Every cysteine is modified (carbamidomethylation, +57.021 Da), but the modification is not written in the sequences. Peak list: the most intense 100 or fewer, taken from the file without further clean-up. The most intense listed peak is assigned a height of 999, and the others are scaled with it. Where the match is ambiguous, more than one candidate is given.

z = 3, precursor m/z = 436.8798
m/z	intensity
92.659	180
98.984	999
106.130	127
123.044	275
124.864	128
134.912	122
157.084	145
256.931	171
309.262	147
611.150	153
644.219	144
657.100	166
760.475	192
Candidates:
#1 DEELFQMQIR (60%)
Observed mass: 1307.618 Da
Peak labels: none made

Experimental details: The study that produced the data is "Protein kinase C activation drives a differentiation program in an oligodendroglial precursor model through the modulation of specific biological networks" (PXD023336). The origin of the sample is Homo sapiens. Experimental condition: strain: MO3.13 oligodendroglial cell line; material: cells; treatment: untreated control; medium: DMEM high glucose with 10% FBS. Proteins were cut into peptides with trypsin. Tandem mass spectra were obtained on Q Exactive by means of HCD fragmentation.